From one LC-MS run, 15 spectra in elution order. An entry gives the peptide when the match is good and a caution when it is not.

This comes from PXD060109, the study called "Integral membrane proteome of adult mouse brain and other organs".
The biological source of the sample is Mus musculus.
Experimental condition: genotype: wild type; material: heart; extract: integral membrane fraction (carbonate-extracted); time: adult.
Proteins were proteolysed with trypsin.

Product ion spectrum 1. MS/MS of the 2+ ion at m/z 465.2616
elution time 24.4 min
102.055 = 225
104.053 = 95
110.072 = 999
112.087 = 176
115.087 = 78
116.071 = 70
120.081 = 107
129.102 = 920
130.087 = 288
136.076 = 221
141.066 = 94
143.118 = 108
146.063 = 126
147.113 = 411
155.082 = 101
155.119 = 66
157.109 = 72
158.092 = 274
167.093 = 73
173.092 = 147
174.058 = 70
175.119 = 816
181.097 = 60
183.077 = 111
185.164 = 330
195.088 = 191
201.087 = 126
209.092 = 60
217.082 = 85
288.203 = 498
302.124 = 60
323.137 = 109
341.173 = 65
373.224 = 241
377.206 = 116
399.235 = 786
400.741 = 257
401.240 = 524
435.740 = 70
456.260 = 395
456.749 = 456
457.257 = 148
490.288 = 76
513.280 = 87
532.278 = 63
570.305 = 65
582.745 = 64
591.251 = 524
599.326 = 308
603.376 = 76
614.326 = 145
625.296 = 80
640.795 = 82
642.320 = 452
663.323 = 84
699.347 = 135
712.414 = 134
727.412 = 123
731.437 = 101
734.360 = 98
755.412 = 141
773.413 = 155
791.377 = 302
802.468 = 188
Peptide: RK(+27.99)EAELR
Reliability: 0.85
Precursor mass error: -0.4 ppm
Peak identities: {"102.055": "immonium E", "112.087": "immonium R-NH3", "157.109": "y1-H2O+", "158.092": "y1-NH3+", "175.119": "y1+", "288.203": "y2+", "399.235": "y3-H2O+", "456.260": "precursor-H2O++", "456.749": "precursor-NH3++", "513.280": "b4+", "614.326": "a5+", "625.296": "b5-NH3+", "642.320": "b5+", "727.412": "a6+", "755.412": "b6+", "773.413": "y6+"}

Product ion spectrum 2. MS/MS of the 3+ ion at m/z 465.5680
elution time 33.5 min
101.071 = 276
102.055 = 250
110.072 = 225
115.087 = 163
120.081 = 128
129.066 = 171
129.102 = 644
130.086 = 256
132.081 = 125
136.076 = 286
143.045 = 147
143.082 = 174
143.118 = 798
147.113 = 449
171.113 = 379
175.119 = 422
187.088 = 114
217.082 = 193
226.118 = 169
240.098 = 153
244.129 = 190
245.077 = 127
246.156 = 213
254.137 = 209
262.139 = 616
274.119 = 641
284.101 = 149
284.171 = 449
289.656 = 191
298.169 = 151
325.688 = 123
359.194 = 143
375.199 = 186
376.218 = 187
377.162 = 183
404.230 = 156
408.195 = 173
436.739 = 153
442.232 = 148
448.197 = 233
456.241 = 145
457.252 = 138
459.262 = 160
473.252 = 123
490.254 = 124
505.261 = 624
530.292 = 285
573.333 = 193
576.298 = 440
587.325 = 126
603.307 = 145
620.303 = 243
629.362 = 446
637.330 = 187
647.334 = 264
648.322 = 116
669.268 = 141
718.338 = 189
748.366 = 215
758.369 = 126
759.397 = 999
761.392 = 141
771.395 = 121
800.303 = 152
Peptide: KFQSEQAAGSVS(+27.99)K
Reliability: 0.90
Precursor mass error: -1.1 ppm | Species: Mus musculus
Peak identities: {"101.071": "immonium Q", "102.055": "immonium E", "120.081": "immonium F", "129.102": "y1-H2O+", "130.086": "y1-NH3+", "147.113": "y1+", "244.129": "y2-H2O+", "262.139": "y2+", "404.230": "b3+", "473.252": "b4-H2O+", "505.261": "y5+", "576.298": "y6+", "620.303": "b5+", "647.334": "y7+", "748.366": "b6+", "758.369": "y8-NH3+"}

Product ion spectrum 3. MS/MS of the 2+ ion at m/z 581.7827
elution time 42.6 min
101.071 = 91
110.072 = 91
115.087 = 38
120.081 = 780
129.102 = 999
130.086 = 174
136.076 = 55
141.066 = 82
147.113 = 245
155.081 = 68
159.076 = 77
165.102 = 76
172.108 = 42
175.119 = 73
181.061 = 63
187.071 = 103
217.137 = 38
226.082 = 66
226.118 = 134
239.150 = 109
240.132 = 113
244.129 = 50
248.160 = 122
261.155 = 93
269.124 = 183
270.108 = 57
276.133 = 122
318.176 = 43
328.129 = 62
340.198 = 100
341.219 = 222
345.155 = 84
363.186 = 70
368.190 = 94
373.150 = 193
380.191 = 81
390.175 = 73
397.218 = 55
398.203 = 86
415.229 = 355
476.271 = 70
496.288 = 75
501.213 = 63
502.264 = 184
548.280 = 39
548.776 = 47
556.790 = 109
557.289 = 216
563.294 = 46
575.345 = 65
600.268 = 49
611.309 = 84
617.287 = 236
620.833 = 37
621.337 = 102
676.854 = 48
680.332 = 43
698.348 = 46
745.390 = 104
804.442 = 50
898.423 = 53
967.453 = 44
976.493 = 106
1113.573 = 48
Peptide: ADGS(+27.99)TQVIDTK
Reliability: 0.85
Precursor mass error: -0.4 ppm | Species: Mus musculus
Peak identities: {"101.071": "immonium Q", "129.102": "y1-H2O+", "130.086": "y1-NH3+", "147.113": "y1+", "159.076": "a2+", "187.071": "b2+", "226.082": "b3-H2O+", "248.160": "y2+", "363.186": "y3+", "476.271": "y4+", "575.345": "y5+", "804.442": "y7+", "976.493": "y9+"}

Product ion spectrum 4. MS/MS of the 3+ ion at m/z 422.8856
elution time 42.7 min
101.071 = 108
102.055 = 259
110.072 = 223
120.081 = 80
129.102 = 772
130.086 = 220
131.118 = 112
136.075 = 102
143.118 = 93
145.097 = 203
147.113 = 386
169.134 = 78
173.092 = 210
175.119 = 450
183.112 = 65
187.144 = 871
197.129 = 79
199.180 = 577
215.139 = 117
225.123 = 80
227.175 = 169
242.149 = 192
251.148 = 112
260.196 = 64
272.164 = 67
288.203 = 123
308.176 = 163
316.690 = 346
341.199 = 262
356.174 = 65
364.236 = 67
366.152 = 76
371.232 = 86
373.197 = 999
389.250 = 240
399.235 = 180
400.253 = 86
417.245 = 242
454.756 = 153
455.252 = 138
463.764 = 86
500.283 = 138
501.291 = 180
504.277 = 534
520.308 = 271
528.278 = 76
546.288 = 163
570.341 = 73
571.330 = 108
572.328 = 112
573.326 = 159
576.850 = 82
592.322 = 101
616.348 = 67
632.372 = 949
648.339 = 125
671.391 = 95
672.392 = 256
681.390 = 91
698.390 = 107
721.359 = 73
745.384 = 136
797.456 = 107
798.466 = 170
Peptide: LIHGGNEET(+27.99)LR
Reliability: 0.90
Precursor mass error: -1.1 ppm | Species: Mus musculus
Peak identities: {"102.055": "immonium E", "110.072": "immonium H", "175.119": "y1+", "199.180": "a2+", "227.175": "b2+", "288.203": "y2+", "364.236": "b3+", "399.235": "y3-H2O+", "417.245": "y3+", "528.278": "y4-H2O+", "546.288": "y4+", "592.322": "b6+", "721.359": "b7+"}

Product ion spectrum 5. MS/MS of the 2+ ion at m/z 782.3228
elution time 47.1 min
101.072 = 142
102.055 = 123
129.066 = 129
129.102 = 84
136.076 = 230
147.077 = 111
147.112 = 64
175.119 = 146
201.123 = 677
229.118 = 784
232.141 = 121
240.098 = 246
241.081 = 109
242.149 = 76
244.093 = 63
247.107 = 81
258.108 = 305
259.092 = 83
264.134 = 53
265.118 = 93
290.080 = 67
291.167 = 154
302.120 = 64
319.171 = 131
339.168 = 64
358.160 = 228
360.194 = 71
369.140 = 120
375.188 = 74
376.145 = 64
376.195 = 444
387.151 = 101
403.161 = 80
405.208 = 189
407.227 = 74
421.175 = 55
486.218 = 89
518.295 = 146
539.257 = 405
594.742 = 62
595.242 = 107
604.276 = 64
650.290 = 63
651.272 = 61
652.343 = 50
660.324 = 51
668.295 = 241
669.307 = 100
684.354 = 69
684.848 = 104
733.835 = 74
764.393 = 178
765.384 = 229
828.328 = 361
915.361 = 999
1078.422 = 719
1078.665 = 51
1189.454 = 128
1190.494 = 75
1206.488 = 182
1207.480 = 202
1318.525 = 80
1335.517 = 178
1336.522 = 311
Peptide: VEEQYSC(+57.02)EYGSGR
Reliability: 0.99
Precursor mass error: +0.2 ppm | Species: Mus musculus | Cleavage: one end was not made by the enzyme
Peak identities: {"101.072": "immonium Q", "102.055": "immonium E", "136.076": "immonium Y", "175.119": "y1+", "201.123": "a2+", "229.118": "b2+", "232.141": "y2+", "240.098": "int(EQ-H2O)", "241.081": "int(EE-H2O)", "258.108": "int(EQ)", "259.092": "int(EE)", "290.080": "int(C(+57.02)E)", "319.171": "y3+", "358.160": "b3+", "369.140": "int(EEQ-H2O)", "376.195": "y4+", "387.151": "int(EEQ)", "486.218": "b4+", "539.257": "y5+", "594.742": "y10-H2O++", "650.290": "y6-H2O+", "651.272": "y6-NH3+", "668.295": "y6+", "828.328": "y7+", "915.361": "y8+", "1078.422": "y9+", "1189.454": "y10-NH3+", "1206.488": "y10+", "1335.517": "y11+"}

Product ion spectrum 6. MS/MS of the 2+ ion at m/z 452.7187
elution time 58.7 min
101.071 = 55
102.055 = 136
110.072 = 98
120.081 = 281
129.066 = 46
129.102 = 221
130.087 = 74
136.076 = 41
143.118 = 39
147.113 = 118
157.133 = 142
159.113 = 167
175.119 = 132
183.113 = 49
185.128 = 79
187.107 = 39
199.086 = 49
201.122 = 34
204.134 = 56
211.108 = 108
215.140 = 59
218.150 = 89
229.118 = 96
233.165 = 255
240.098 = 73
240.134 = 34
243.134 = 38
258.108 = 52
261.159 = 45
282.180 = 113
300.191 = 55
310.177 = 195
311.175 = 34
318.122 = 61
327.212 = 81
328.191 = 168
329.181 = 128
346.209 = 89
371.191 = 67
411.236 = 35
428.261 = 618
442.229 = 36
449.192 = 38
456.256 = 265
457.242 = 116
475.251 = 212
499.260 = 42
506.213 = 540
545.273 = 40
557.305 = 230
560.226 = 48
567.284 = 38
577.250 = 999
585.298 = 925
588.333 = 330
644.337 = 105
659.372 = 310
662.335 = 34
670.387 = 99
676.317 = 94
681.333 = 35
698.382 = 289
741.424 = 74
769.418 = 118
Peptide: (+27.99)-LSVAGNC(+57.02)R
Reliability: 0.75
Lower-ranked matches: LS(+27.99)VAGNC(+57.02)R, probability 0.15
The doubt is over which residue is modified.
Species: Mus musculus
Peak identities (first sequence): {"175.119": "y1+", "201.122": "a2+", "211.108": "b2-H2O+", "229.118": "b2+", "300.191": "a3+", "310.177": "b3-H2O+", "318.122": "y2-NH3+", "449.192": "y3+", "506.213": "y4+", "560.226": "y5-NH3+", "577.250": "y5+", "676.317": "y6+"}

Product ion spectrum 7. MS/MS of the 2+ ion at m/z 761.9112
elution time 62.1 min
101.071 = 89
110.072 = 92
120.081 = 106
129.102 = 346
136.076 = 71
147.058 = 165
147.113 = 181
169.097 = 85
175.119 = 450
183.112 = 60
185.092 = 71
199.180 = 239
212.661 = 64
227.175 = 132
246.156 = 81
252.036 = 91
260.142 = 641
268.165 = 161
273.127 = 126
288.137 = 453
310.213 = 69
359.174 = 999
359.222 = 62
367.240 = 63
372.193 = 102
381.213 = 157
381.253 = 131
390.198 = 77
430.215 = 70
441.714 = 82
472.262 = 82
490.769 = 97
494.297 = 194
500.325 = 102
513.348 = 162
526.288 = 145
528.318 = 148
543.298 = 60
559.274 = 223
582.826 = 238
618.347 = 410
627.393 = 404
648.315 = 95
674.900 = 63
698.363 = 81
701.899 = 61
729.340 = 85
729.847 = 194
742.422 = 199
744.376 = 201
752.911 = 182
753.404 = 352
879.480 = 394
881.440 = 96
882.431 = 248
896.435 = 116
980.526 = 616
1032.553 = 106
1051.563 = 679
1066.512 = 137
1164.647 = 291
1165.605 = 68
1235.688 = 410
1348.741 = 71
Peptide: C(+71.04)LALATHDNPLKR
Reliability: 0.75
Peak identities: {"110.072": "immonium H", "147.058": "a1+", "175.119": "y1+", "260.142": "a2+", "288.137": "b2+", "359.174": "b3+", "472.262": "b4+", "490.769": "y8++", "513.348": "y4+", "526.288": "y9++", "543.298": "b5+", "582.826": "y10++", "618.347": "y11++", "627.393": "y5+", "742.422": "y6+", "752.911": "precursor-H2O++", "753.404": "precursor-NH3++", "879.480": "y7+", "896.435": "b8+", "980.526": "y8+", "1051.563": "y9+", "1164.647": "y10+", "1235.688": "y11+"}

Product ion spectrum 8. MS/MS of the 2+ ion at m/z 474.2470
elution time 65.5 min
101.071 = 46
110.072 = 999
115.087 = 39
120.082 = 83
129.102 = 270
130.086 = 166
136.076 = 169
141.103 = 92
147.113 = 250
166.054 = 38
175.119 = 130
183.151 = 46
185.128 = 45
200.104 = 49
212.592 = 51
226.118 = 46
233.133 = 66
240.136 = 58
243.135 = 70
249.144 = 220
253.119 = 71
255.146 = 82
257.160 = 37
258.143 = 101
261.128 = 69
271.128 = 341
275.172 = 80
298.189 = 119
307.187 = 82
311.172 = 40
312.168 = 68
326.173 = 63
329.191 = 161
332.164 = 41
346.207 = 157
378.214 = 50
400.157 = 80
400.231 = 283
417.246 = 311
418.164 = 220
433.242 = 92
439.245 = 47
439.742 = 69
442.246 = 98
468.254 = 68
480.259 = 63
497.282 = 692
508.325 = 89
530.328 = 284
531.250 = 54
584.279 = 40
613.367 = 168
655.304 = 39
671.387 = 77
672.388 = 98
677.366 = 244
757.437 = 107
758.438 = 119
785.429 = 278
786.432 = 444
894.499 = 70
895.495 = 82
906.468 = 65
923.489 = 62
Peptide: (+27.99)-EIM(+15.99)IAAQK
Reliability: 0.80
Peak identities: {"101.071": "immonium Q", "129.102": "y1-H2O+", "130.086": "y1-NH3+", "147.113": "y1+", "243.135": "a2+", "253.119": "b2-H2O+", "257.160": "y2-H2O+", "258.143": "y2-NH3+", "271.128": "b2+", "275.172": "y2+", "332.164": "int(M(+15.99)IA)", "346.207": "y3+", "400.157": "b3-H2O+", "417.246": "y4+", "418.164": "b3+", "442.246": "precursor-CH4SO++", "530.328": "y5+", "531.250": "b4+", "584.279": "b5-H2O+", "613.367": "y6-CH4SO+", "655.304": "b6-H2O+", "677.366": "y6+"}

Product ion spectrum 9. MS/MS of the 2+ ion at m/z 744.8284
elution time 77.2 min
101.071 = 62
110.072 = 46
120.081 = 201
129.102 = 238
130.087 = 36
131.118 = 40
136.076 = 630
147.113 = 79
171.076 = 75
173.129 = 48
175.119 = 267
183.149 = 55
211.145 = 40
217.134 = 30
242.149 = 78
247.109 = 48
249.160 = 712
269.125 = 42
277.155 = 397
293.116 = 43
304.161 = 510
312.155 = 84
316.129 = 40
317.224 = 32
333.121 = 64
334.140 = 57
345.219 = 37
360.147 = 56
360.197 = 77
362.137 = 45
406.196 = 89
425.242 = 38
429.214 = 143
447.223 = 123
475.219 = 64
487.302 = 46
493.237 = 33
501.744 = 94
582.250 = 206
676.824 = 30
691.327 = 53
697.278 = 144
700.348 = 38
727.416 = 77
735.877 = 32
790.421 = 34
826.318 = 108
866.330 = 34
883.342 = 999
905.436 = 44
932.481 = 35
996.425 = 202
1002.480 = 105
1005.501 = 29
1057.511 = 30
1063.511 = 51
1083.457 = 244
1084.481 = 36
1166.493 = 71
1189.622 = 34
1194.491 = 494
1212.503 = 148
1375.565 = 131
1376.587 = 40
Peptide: IYT(+27.99)SIGEDYDER
Reliability: 0.90
Precursor mass error: +0.4 ppm | Species: Mus musculus
Peak identities: {"136.076": "immonium Y", "175.119": "y1+", "249.160": "a2+", "277.155": "b2+", "304.161": "y2+", "406.196": "b3+", "475.219": "b4-H2O+", "582.250": "y4+", "697.278": "y5+", "826.318": "y6+", "883.342": "y7+", "996.425": "y8+", "1083.457": "y9+", "1194.491": "y10-H2O+", "1212.503": "y10+", "1375.565": "y11+"}

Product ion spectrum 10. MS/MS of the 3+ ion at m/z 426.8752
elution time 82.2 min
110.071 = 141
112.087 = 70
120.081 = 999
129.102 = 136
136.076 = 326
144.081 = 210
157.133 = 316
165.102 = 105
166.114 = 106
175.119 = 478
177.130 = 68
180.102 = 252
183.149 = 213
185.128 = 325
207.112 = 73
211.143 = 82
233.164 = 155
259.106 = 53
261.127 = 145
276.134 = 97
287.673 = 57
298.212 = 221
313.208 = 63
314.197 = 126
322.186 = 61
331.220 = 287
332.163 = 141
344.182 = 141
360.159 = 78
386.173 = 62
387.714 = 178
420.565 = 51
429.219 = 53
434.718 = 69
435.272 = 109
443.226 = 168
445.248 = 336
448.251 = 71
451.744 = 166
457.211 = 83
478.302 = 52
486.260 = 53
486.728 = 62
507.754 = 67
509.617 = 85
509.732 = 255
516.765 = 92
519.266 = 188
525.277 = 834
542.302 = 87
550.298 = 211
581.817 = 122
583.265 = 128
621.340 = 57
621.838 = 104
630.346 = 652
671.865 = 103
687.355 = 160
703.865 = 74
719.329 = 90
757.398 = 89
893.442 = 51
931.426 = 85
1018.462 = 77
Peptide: IFSS(+27.99)EHDIFR
Reliability: 0.80
Lower-ranked matches: IFS(+27.99)SEHDIFR, probability 0.05
The doubt is over which residue is modified.
Species: Mus musculus
Peak identities (first sequence): {"110.071": "immonium H", "112.087": "immonium R-NH3", "120.081": "immonium F", "175.119": "y1+", "233.164": "a2+", "322.186": "y2+", "344.182": "y5++", "435.272": "y3+", "457.211": "y7-H2O++", "509.732": "y8++", "550.298": "y4+", "583.265": "y9++", "687.355": "y5+", "931.426": "y7+", "1018.462": "y8+"}

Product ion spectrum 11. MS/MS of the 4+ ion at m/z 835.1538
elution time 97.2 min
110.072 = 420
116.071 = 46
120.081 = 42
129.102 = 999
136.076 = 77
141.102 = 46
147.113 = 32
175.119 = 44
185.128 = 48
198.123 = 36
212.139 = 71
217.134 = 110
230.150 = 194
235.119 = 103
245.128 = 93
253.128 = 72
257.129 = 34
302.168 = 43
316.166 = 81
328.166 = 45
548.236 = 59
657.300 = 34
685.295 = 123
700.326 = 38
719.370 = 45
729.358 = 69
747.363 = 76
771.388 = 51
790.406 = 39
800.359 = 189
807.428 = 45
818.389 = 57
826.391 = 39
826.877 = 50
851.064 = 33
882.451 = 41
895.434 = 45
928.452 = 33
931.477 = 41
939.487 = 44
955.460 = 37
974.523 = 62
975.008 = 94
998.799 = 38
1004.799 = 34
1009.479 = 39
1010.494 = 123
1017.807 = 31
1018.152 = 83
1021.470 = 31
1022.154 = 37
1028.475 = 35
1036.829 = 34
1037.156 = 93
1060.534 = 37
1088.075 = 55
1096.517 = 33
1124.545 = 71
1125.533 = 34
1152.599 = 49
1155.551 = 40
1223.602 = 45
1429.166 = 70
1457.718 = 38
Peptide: TKPFAWGDGNH(+57.02)TLFHNPHVNPLPTGYEHP
Reliability: 0.30
Lower-ranked matches: TKPFAWGDGNHTLFH(+57.02)NPHVNPLPTGYEHP, probability 0.05
The doubt is over which residue is modified.
Peak identities (first sequence): {"110.072": "immonium H", "116.071": "y1+", "120.081": "immonium F", "136.076": "immonium Y", "212.139": "b2-H2O+", "230.150": "b2+", "235.119": "y2-H2O+", "253.128": "y2+", "316.166": "int(PFA)", "548.236": "int(PTGYE)", "685.295": "y6-H2O+", "729.358": "y13++", "771.388": "b7-NH3+", "800.359": "y7+", "895.434": "y8-H2O+", "928.452": "y16++", "955.460": "y25+++", "1010.494": "y9+", "1036.829": "y27+++", "1037.156": "y27+++ M+1", "1124.545": "y10+", "1155.551": "b20-H2O++", "1223.602": "y11+", "1457.718": "y13+"}

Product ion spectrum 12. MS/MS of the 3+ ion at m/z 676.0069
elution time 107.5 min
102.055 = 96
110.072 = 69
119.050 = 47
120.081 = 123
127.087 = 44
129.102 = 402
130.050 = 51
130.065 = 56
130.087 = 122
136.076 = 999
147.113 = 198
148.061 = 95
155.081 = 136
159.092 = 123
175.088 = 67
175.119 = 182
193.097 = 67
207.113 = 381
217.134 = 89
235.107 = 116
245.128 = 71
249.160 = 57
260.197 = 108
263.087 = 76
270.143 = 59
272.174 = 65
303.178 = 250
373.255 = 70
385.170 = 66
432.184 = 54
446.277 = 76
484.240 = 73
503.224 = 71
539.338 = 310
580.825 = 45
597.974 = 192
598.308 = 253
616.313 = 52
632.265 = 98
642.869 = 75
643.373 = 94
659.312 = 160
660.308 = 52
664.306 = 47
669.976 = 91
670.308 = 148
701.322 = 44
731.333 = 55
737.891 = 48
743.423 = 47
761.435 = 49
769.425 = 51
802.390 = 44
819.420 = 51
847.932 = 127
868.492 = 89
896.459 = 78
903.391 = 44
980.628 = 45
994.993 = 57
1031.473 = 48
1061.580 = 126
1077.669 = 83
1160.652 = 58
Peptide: YAPGYNAEVGDKW(+15.99)IWLK
Reliability: 0.70
Peak identities: {"102.055": "immonium E", "129.102": "y1-H2O+", "130.087": "y1-NH3+", "136.076": "immonium Y", "147.113": "y1+", "159.092": "immonium W", "207.113": "a2+", "235.107": "b2+", "260.197": "y2+", "446.277": "y3+", "503.224": "int(GDKW(+15.99))", "580.825": "y9++", "597.974": "y15+++", "598.308": "y15+++ M+1", "632.265": "int(PGYNAE)", "737.891": "y12++", "761.435": "y5+", "819.420": "y13++", "847.932": "y14++", "896.459": "y15++", "1061.580": "y8+", "1160.652": "y9+"}

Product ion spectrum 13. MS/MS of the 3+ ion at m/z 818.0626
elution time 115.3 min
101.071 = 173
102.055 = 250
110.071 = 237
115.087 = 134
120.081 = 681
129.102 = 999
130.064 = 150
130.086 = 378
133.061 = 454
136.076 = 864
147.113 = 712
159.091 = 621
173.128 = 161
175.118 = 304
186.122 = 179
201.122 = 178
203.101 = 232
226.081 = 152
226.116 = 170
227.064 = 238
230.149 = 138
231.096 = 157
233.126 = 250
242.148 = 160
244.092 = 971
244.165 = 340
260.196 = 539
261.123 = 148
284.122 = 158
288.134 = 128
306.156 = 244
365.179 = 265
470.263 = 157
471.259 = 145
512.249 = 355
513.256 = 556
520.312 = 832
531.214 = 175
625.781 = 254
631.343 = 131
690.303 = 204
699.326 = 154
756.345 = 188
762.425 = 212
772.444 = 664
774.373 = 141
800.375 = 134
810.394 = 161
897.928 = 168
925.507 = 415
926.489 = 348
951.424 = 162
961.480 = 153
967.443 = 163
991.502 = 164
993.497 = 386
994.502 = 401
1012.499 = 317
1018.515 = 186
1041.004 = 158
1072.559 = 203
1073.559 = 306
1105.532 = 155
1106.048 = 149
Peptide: DQWTKYEEDK(+57.02)FYLEPYLK
Reliability: 0.55
Lower-ranked matches: DQWTK(+57.02)YEEDKFYLEPYLK, probability 0.10; DQWTKYEED(+57.02)KFYLEPYLK, probability 0.05; DQWTKYEE(+57.02)DKFYLEPYLK, probability 0.05
The doubt is over which residue is modified.
Peak identities (first sequence): {"101.071": "immonium Q", "102.055": "immonium E", "120.081": "immonium F", "129.102": "y1-H2O+", "130.086": "y1-NH3+", "136.076": "immonium Y", "147.113": "y1+", "159.091": "immonium W", "226.081": "b2-H2O+", "227.064": "b2-NH3+", "244.092": "b2+", "260.196": "y2+", "520.312": "y4+", "531.214": "b4+", "631.343": "y5-H2O+", "762.425": "y6+", "925.507": "y7+", "951.424": "b7+", "961.480": "y14++", "1072.559": "y8+"}

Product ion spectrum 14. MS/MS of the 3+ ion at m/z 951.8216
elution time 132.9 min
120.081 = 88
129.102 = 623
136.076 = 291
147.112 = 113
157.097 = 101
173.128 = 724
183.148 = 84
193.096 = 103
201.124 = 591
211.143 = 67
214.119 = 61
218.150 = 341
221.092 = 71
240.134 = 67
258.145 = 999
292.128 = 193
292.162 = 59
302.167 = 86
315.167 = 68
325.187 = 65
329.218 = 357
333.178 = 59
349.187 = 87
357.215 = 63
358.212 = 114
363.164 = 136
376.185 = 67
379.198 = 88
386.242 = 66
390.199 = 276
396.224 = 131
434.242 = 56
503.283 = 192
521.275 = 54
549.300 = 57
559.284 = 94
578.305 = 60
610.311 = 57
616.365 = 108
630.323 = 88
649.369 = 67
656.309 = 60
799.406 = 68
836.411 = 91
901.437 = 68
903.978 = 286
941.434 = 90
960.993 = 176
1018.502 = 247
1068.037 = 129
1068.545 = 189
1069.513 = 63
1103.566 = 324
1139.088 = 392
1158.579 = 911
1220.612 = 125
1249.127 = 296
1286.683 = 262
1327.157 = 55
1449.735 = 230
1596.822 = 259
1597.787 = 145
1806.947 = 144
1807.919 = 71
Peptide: SLGVGYAAVDNPIFYKPNT(+27.99)AMLLGDAK
Reliability: 0.80
Peak identities: {"120.081": "immonium F", "129.102": "y1-H2O+", "136.076": "immonium Y", "147.112": "y1+", "157.097": "int(GV)", "173.128": "a2+", "183.148": "int(PI-CO)", "193.096": "int(GY-CO)", "201.124": "b2+", "211.143": "int(PI)", "214.119": "int(GVG)", "218.150": "y2+", "221.092": "int(GY)", "240.134": "b3-H2O+", "258.145": "b3+", "292.128": "int(GYA)", "315.167": "y3-H2O+", "325.187": "int(NPI)", "329.218": "a4+", "333.178": "y3+", "357.215": "b4+", "358.212": "int(PIF)", "363.164": "int(GYAA)", "390.199": "y4+", "396.224": "b5-H2O+", "503.283": "y5+", "521.275": "int(PIFY)", "559.284": "b6-H2O+", "616.365": "y6+", "630.323": "b7-H2O+", "649.369": "int(PIFYK)", "656.309": "int(PNT(+27.99)AML)", "903.978": "y16++", "960.993": "y17++", "1018.502": "b19++", "1068.037": "y19++", "1068.545": "y19++ M+1", "1103.566": "y20++", "1139.088": "y21++", "1158.579": "y11+", "1220.612": "y22++", "1249.127": "y23++", "1286.683": "y12+", "1327.157": "y25++", "1449.735": "y13+", "1596.822": "y14+", "1806.947": "y16+"}

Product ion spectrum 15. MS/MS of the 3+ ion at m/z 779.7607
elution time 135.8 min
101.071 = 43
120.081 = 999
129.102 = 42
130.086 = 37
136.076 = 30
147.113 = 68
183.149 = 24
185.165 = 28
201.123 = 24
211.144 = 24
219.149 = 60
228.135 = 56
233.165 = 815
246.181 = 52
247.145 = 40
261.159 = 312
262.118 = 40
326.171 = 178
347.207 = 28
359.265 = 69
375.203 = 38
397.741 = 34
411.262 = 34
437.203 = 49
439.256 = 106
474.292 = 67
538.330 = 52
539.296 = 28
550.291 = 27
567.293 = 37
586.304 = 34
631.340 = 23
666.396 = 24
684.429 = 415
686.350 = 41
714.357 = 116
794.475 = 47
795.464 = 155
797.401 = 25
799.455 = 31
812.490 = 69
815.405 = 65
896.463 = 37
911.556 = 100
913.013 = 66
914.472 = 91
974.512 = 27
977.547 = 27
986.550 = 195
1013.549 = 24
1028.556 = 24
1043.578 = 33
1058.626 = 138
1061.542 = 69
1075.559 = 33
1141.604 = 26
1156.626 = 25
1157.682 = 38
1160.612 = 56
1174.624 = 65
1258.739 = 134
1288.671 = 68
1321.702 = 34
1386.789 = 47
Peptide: IVAYLGTYIGGVTFSGSLVAYGK selected as M+1
Reliability: 0.35
Peak identities: {"120.081": "immonium F", "129.102": "y1-H2O+", "130.086": "y1-NH3+", "136.076": "immonium Y", "147.113": "y1+", "185.165": "a2+", "228.135": "int(IGG)", "1028.556": "y10+"}